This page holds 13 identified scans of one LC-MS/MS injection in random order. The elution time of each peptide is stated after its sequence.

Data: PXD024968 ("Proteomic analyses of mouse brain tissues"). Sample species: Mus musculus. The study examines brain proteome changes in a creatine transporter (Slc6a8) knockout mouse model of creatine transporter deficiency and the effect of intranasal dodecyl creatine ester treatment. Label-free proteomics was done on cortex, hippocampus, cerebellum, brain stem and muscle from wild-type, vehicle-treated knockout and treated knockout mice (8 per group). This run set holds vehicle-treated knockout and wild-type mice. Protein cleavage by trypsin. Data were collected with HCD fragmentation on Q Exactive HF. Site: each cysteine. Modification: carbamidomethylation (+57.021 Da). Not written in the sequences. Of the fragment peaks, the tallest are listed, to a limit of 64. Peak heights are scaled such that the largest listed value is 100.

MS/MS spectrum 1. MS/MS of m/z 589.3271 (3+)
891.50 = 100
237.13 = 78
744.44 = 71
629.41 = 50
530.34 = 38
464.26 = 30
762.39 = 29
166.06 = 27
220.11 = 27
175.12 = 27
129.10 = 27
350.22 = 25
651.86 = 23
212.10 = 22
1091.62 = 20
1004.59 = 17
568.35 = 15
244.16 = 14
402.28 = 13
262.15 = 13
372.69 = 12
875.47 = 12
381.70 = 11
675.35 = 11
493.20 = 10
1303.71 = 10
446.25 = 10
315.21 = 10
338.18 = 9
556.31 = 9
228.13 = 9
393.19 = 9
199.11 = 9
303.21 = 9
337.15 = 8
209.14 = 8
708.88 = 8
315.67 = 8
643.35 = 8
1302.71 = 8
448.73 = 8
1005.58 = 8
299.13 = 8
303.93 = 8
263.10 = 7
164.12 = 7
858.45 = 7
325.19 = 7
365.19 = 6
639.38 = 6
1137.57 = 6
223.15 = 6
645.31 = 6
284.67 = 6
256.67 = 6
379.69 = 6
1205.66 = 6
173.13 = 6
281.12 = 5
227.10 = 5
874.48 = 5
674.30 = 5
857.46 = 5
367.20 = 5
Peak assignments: 175.12: y1+; 209.14: a2+; 212.10: internal NP; 228.13: internal IN; 237.13: b2+; 263.10: internal FD; 281.12: internal PNS-H2O; 299.13: internal PNS; 303.21: y2+; 315.21: y5++; 325.19: internal INP; 338.18: b6++; 350.22: b3+; 365.19: internal HIN; 381.70: b7++; 402.28: y3+; 446.25: y7++; 464.26: b4+; 530.34: y4+; 556.31: y14+++; 629.41: y5+; 643.35: y11-NH3++; 651.86: y11++; 675.35: b6+; 708.88: y12++; 744.44: y6+; 762.39: b7+; 857.46: b8-H2O+; 858.45: b8-NH3+; 874.48: y7-NH3+; 875.47: b8+; 891.50: y7+; 1004.59: y8+; 1091.62: y9+; 1137.57: b10+; 1205.66: y10+; 1302.71: y11+; 1303.71: y11+ isotope
Match: VHINPNSLFDVQVKR (confidence 0.99)
Retention time: 48.2 min

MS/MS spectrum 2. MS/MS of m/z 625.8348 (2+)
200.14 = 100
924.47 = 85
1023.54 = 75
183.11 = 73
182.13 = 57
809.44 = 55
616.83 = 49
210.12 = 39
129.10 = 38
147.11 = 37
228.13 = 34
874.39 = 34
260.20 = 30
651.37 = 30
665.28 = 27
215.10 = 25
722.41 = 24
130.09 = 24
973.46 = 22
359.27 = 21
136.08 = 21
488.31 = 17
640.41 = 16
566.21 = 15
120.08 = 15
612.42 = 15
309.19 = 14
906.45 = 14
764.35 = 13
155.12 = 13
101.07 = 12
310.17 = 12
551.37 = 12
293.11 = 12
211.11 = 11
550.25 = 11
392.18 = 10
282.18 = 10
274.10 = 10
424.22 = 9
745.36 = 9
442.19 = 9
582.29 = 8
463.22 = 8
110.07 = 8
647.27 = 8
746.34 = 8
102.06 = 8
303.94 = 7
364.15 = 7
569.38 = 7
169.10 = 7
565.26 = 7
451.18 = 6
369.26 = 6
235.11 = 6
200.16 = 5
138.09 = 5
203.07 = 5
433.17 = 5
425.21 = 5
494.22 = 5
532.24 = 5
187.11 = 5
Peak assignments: 101.07: a1+; 102.06: immonium E; 129.10: y1-H2O+; 130.09: y1-NH3+; 136.08: immonium Y; 147.11: y1+; 187.11: internal VD-CO; 200.14: a2+; 203.07: internal DS; 210.12: b2-H2O+; 211.11: b2-NH3+; 215.10: internal VD; 228.13: b2+; 235.11: internal AY; 260.20: y2+; 274.10: internal DSA; 293.11: internal YE; 309.19: b3-H2O+; 310.17: b3-NH3+; 359.27: y3+; 364.15: internal AYE; 392.18: internal YEV; 424.22: b4-H2O+; 425.21: b4-NH3+; 451.18: internal SAYE; 463.22: internal AYEV; 488.31: y4+; 582.29: b6-H2O+; 616.83: precursor-H2O++; 651.37: y5+; 722.41: y6+; 745.36: b7-H2O+; 809.44: y7+; 874.39: b8-H2O+; 906.45: y8-H2O+; 924.47: y8+; 973.46: b9-H2O+; 1023.54: y9+
Match: QVVDSAYEVIK (confidence 0.99)
Retention time: 46.8 min

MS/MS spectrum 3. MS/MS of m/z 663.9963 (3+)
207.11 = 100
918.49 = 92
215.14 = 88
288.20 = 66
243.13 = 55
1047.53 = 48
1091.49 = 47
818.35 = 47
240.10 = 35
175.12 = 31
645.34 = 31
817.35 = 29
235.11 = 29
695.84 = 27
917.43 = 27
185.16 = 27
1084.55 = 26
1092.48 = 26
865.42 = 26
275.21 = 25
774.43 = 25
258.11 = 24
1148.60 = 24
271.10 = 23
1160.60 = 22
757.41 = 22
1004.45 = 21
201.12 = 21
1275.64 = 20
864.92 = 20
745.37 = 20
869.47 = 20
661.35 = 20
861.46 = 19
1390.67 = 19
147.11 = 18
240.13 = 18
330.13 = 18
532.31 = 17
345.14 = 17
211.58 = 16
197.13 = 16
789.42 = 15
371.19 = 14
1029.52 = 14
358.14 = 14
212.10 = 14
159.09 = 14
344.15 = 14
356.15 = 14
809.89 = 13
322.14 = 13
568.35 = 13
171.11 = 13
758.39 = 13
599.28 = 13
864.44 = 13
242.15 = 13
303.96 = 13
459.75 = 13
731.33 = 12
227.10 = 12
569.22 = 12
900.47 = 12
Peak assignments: 147.11: y1+; 215.14: a2+; 243.13: b2+; 275.21: y2+; 344.15: internal DDL; 345.14: internal QTD; 371.19: b3+; 459.75: y8++; 532.31: y4+; 661.35: y5+; 695.84: y12++; 757.41: y6-NH3+; 774.43: y6+; 861.46: y7+; 865.42: y15-H2O++; 900.47: y8-H2O+; 918.49: y8+; 1029.52: y9-H2O+; 1047.53: y9+; 1160.60: y10+; 1275.64: y11+; 1390.67: y12+
Match: LEQQTDDLEGSLEQEKK (confidence 0.90)
Retention time: 48.9 min

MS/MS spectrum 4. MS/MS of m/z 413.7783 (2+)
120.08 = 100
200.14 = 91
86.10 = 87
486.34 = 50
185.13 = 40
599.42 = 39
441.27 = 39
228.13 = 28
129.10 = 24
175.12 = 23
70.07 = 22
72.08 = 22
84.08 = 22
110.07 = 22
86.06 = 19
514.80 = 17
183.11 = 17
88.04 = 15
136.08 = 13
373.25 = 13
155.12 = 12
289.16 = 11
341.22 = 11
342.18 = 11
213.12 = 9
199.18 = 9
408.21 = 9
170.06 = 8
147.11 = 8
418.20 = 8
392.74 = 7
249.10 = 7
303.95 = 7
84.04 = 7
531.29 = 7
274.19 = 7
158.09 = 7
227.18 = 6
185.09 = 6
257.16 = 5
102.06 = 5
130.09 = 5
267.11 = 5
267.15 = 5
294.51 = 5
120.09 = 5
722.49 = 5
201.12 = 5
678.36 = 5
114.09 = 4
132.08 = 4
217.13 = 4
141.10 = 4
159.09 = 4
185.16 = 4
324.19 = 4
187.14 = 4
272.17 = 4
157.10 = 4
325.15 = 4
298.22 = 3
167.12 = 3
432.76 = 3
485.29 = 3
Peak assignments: 72.08: immonium V; 86.10: immonium L/I; 158.09: y1-NH3+; 175.12: y1+; 199.18: internal LI-CO; 200.14: a2+; 227.18: internal LI; 228.13: b2+; 257.16: y2-NH3+; 274.19: y2+; 324.19: b3-NH3+; 341.22: b3+; 373.25: y3+; 486.34: y4+; 599.42: y5+
Match: NLILVVR (confidence 0.99)
Retention time: 51.2 min

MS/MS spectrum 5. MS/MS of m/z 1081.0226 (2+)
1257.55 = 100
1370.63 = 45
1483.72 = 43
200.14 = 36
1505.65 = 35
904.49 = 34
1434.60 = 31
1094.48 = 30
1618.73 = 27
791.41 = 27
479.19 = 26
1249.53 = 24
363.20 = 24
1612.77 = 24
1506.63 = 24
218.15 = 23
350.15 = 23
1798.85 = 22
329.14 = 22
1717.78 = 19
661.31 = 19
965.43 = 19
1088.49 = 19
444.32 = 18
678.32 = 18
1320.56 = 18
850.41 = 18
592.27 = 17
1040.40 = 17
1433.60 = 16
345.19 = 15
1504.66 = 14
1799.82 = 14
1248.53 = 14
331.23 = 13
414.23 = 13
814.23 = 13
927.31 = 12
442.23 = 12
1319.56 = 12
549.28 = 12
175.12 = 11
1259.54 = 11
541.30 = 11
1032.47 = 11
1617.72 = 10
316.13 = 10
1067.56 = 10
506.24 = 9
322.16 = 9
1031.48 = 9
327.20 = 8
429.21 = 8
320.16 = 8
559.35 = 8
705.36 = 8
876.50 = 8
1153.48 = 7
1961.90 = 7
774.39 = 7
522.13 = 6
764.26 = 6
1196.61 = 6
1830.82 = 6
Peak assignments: 200.14: b2+; 218.15: y2+; 316.13: internal WE; 322.16: internal YW-CO; 331.23: y3+; 345.19: b3-H2O+; 350.15: internal YW; 363.20: b3+; 429.21: internal WEL; 444.32: y4+; 479.19: internal YWE; 522.13: internal DCMD; 549.28: b4+; 559.35: y5+; 592.27: internal YWEL; 678.32: b5+; 791.41: b6+; 850.41: y7+; 876.50: a7+; 904.49: b7+; 965.43: y8+; 1067.56: b8+; 1094.48: y9+; 1196.61: b9+; 1257.55: y10+; 1370.63: y11+; 1483.72: y12+; 1612.77: y13+; 1798.85: y14+; 1961.90: y15+
Match: AKYWELIYEDCMDLIAK (confidence 0.99)
Probable co-eluting peptide: DVGGIVLANACGPCIGQWDR, 2+, precursor 1079.51. Ions: 175.12: y1+; 329.14: b4+; 442.23: b5+; 541.30: b6+; 661.31: y5+; 774.39: y6+; 1031.48: y8+; 1088.49: y9+; 1319.56: y11+; 1433.60: y12+; 1617.72: y14+
Retention time: 78.5 min

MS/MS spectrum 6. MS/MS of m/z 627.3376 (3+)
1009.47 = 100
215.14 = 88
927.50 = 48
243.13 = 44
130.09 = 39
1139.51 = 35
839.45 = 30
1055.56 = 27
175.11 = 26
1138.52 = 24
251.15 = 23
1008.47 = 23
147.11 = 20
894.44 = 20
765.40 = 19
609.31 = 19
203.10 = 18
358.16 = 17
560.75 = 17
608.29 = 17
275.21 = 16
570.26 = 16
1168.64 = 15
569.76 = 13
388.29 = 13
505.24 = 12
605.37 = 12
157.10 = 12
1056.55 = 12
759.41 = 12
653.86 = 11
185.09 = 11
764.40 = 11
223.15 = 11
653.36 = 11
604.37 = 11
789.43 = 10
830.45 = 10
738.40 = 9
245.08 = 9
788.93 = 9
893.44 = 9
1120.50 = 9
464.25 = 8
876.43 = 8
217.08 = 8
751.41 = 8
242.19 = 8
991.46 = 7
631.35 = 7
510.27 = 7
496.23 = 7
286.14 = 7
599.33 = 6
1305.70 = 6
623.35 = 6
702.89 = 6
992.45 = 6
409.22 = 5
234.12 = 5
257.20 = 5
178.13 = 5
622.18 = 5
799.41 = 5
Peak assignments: 130.09: y1-NH3+; 147.11: y1+; 175.11: a2+; 185.09: b2-H2O+; 203.10: b2+; 286.14: b3-H2O+; 409.22: internal TAVH; 464.25: y8++; 631.35: y5+; 653.36: y11++; 653.86: y11++ isotope; 702.89: y12++; 738.40: y13++; 759.41: y6+; 788.93: y14++; 789.43: y14++ isotope; 830.45: y7+; 839.45: y15++; 927.50: y8+; 1055.56: y9+; 1168.64: y10+; 1305.70: y11+
Match: TTTTAVHIQPAQEQARK (confidence 0.99)
Probable co-eluting peptide: LEDECSELKK, 2+, precursor 625.80. Ions: 243.13: b2+; 275.21: y2+; 358.16: b3+; 388.29: y3+; 604.37: y5+; 893.44: y7+; 1008.47: y8+
Retention time: 16.7 min

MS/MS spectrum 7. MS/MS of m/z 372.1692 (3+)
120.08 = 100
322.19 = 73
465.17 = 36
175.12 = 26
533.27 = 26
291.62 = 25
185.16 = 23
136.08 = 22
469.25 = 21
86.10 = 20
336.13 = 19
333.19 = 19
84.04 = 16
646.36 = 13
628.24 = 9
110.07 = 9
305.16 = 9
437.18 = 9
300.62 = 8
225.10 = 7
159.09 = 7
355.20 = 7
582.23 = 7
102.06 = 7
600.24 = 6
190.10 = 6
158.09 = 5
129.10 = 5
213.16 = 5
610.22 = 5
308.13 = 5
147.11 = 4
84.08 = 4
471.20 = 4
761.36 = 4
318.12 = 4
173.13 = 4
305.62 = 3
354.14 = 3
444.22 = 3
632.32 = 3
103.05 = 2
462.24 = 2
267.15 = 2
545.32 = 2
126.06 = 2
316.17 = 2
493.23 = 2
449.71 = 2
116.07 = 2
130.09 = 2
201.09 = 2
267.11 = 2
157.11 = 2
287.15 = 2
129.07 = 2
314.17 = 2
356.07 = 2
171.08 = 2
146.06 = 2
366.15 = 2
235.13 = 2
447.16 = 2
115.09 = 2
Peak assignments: 84.04: immonium E-H2O; 102.06: a1+; 110.07: immonium H; 120.08: immonium F; 136.08: immonium Y; 157.11: y1-H2O+; 158.09: y1-NH3+; 175.12: y1+; 225.10: internal SH; 235.13: y3++; 267.11: internal HE; 305.16: y2-NH3+; 322.19: y2+; 336.13: b3-H2O+; 354.14: b3+; 449.71: y6++; 465.17: b4-H2O+; 469.25: y3+; 493.23: y7++; 628.24: b5-H2O+; 632.32: y4+; 761.36: y5+
Match: ESHEYFFR (confidence 0.99)
Retention time: 34.1 min

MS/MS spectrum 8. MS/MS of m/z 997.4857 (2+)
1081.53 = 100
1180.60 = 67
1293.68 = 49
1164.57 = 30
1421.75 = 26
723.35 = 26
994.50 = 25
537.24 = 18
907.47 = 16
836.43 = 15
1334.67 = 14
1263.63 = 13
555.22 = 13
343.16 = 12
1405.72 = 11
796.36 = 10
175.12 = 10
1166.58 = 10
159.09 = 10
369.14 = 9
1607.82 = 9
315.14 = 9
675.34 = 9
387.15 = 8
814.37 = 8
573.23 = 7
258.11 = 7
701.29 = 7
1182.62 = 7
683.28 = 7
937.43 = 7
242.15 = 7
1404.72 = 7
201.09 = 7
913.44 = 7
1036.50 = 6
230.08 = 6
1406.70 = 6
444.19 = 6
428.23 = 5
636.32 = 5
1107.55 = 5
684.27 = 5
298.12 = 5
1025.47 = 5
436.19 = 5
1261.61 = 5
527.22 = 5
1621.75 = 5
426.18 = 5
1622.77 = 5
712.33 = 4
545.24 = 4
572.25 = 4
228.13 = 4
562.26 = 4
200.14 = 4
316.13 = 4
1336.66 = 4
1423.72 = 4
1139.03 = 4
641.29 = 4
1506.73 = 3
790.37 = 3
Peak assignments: 159.09: immonium W; 175.12: y1+; 201.09: internal AE; 242.15: internal QL; 258.11: b3+; 298.12: internal EW-H2O; 315.14: internal WQ; 316.13: internal EW; 369.14: b4-H2O+; 387.15: b4+; 426.18: internal EWQ-H2O; 428.23: internal WQL; 436.19: y3+; 444.19: internal EWQ; 537.24: y4+; 545.24: a5+; 555.22: b5-H2O+; 573.23: b5+; 636.32: y5+; 683.28: b6-H2O+; 684.27: b6-NH3+; 701.29: b6+; 723.35: y6+; 796.36: b7-H2O+; 814.37: b7+; 836.43: y7+; 907.47: y8+; 913.44: b8+; 994.50: y9+; 1081.53: y10+; 1180.60: y11+; 1293.68: y12+; 1404.72: y13-NH3+; 1405.72: y13-NH3+ isotope; 1421.75: y13+; 1607.82: y14+
Match: EGAEWQLVSSAISVTTCR (confidence 0.99)
Probable co-eluting peptide: GTGGVDTAAVGAVFDISNADR, 2+, precursor 996.98. Ions: 562.26: y5+; 675.34: y6+; 790.37: y7+; 937.43: y8+; 1036.50: y9+; 1107.55: y10+; 1164.57: y11+; 1263.63: y12+; 1334.67: y13+
Retention time: 79.7 min

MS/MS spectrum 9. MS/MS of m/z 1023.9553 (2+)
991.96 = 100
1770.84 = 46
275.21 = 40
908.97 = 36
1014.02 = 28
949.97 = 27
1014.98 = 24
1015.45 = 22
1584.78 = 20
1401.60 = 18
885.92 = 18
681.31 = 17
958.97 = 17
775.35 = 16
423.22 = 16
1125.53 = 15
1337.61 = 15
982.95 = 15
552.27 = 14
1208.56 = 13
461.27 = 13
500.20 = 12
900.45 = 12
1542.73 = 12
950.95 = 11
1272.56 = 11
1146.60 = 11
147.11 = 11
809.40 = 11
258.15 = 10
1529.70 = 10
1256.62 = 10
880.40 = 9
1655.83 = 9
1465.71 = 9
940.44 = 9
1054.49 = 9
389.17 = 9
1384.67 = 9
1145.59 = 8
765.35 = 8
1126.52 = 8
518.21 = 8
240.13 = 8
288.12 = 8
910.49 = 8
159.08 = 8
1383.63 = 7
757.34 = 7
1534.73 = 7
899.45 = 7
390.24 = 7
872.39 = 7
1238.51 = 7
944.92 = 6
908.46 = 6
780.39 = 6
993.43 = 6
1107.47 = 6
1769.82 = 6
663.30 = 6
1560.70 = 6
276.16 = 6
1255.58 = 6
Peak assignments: 147.11: y1+; 159.08: b2+; 258.15: y2-H2O+; 276.16: y2+; 288.12: b3+; 389.17: b4+; 423.22: y3+; 500.20: b5-H2O+; 518.21: b5+; 552.27: y4+; 663.30: y5-H2O+; 681.31: y5+; 757.34: b7-H2O+; 765.35: y12++; 775.35: b7+; 809.40: y6+; 880.40: y14++; 940.44: y7+; 944.92: y15++; 991.96: precursor-CH4SO++; 993.43: b9+; 1015.45: precursor-NH3++; 1054.49: y8+; 1107.47: b10+; 1125.53: y9+; 1208.56: y10-CH4SO+; 1238.51: b11+; 1272.56: y10+; 1337.61: y11-CH4SO+; 1401.60: y11+; 1465.71: y12-CH4SO+; 1529.70: y12+
Match: SAETEKEM[Oxidation]ANMKEEFEK (confidence 0.99)
Retention time: 23.9 min

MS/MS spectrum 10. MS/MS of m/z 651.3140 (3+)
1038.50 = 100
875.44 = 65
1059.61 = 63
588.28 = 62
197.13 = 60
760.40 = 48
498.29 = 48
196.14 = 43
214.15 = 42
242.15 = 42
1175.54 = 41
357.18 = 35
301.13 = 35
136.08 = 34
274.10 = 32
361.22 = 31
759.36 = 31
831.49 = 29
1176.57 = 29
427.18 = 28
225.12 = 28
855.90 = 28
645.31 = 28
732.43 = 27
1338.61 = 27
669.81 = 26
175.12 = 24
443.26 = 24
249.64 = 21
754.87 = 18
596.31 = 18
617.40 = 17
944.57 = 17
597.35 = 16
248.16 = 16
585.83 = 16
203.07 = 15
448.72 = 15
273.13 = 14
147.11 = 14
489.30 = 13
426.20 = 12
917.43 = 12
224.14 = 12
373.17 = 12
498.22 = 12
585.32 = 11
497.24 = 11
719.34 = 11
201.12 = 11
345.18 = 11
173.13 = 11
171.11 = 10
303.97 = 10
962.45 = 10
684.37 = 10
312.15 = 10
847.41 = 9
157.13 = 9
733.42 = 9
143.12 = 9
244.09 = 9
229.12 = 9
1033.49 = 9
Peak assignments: 136.08: immonium Y; 143.12: internal AV-CO; 171.11: internal AV; 173.13: internal LS-CO; 175.12: y1+; 201.12: internal LS; 203.07: internal SD; 214.15: a2+; 224.14: b2-H2O+; 225.12: b2-NH3+; 242.15: b2+; 249.64: y4++; 273.13: internal YH-CO; 274.10: internal SDA; 301.13: internal YH; 312.15: b3-NH3+; 361.22: y3+; 373.17: internal SDAV; 426.20: b4-H2O+; 427.18: b4-NH3+; 448.72: b8-H2O++; 497.24: b5-H2O+; 498.22: b5-NH3+; 588.28: y9++; 596.31: b6-H2O+; 645.31: precursor-H2O+++; 669.81: y10++; 719.34: y11++; 754.87: y12++; 759.36: b7-H2O+; 760.40: y6+; 855.90: y14++; 875.44: y7+; 1038.50: y8+; 1175.54: y9+; 1338.61: y10+
Match: QLSDAVYHYDYVHSVR (confidence 0.99)
Probable co-eluting peptide: LQDLVDKLQTK, 2+, precursor 650.88. Ions: 147.11: y1+; 248.16: y2+; 357.18: b3+; 489.30: y4+; 617.40: y5+; 732.43: y6+; 831.49: y7+; 944.57: y8+; 1059.61: y9+
Retention time: 43.6 min

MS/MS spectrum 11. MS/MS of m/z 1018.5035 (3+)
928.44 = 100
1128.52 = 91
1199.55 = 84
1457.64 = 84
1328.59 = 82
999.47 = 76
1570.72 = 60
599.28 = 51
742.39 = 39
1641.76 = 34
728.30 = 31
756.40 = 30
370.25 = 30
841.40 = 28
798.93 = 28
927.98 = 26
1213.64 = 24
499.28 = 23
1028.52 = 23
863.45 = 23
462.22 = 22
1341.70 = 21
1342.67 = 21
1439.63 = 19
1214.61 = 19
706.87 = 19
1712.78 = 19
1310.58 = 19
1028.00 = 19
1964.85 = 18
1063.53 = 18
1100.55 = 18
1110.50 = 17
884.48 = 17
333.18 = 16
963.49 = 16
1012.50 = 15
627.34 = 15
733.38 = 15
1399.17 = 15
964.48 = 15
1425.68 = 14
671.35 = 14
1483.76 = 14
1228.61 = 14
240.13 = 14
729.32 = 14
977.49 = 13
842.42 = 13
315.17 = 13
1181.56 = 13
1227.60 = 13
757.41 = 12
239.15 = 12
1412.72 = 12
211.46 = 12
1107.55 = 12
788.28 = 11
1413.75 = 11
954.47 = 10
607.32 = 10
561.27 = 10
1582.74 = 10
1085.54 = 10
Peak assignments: 239.15: b2-H2O+; 240.13: b2-NH3+; 315.17: y3-H2O+; 333.18: y3+; 370.25: b3+; 462.22: y4+; 499.28: b4+; 599.28: y5+; 607.32: b10++; 627.34: b5+; 671.35: b11++; 706.87: b12++; 729.32: y13++; 733.38: b13-H2O++; 742.39: b13++; 756.40: b6+; 798.93: b14++; 841.40: y7+; 863.45: b15++; 884.48: b7+; 927.98: b16++; 928.44: y8+; 954.47: b8-NH3+; 963.49: b17++; 999.47: y9+; 1012.50: precursor-H2O+++; 1028.00: b18++; 1063.53: b19++; 1100.55: b9+; 1110.50: y10-H2O+; 1128.52: y10+; 1181.56: y11-H2O+; 1199.55: y11+; 1213.64: b10+; 1310.58: y12-H2O+; 1328.59: y12+; 1341.70: b11+; 1399.17: y25++; 1412.72: b12+; 1425.68: b25++; 1439.63: y13-H2O+; 1457.64: y13+; 1483.76: b13+; 1570.72: y14+; 1641.76: y15+; 1712.78: y16+
Match: KQIEQEKSELQAALEEAEASLEHEEGK (confidence 0.99)
Retention time: 71.2 min

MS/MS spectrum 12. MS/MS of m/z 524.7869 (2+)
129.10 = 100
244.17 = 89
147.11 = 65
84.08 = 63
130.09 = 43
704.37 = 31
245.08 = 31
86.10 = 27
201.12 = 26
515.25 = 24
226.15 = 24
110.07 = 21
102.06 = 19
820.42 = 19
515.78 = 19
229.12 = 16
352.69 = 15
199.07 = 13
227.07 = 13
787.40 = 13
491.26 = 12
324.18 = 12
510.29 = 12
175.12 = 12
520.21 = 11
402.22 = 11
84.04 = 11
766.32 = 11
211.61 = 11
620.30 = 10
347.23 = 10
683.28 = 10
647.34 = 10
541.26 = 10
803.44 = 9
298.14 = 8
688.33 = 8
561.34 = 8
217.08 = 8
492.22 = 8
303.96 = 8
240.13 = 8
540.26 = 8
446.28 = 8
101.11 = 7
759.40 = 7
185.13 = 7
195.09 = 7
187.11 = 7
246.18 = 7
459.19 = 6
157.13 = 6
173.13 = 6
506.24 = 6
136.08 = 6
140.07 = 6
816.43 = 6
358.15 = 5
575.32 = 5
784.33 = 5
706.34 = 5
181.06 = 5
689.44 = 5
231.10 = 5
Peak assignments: 84.04: immonium E-H2O; 84.08: immonium K-NH3; 101.11: immonium K; 102.06: a1+; 129.10: y1-H2O+; 130.09: y1-NH3+; 147.11: y1+; 226.15: y2-H2O+; 231.10: b2+; 244.17: y2+; 446.28: internal KAFV; 515.78: precursor-H2O++; 541.26: b5-H2O+; 561.34: y5+; 688.33: b6-H2O+; 689.44: y6+; 706.34: b6+; 787.40: b7-H2O+
Match: ETEKAFVPK (confidence 0.99)
Retention time: 18.1 min

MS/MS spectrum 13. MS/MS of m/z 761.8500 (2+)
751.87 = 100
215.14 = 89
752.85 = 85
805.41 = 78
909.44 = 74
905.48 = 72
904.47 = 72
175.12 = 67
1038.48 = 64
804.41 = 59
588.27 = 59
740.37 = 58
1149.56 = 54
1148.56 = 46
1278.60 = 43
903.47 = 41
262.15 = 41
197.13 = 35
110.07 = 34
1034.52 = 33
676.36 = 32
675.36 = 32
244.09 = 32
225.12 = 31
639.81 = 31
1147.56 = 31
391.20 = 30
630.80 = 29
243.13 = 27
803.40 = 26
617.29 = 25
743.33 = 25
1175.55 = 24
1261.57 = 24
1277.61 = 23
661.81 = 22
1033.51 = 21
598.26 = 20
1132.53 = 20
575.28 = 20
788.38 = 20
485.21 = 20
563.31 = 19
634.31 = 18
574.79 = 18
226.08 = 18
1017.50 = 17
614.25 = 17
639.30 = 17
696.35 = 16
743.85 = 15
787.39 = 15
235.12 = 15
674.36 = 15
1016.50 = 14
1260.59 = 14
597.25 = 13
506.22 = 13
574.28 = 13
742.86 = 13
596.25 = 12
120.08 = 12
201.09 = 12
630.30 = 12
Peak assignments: 110.07: immonium H; 120.08: immonium F; 175.12: y1+; 201.09: b2+; 262.15: y2+; 391.20: y3+; 485.21: b4+; 506.22: y4+; 588.27: y9++; 596.25: b5-H2O+; 614.25: b5+; 617.29: y5-NH3+; 634.31: y5+; 661.81: y10++; 743.33: b6-H2O+; 752.85: precursor-H2O++; 909.44: y7+; 1038.48: y8+; 1132.53: b9+; 1175.55: y9+; 1261.57: b10+
Match: EAFHEFQKDESR (confidence 0.99)
Retention time: 19.6 min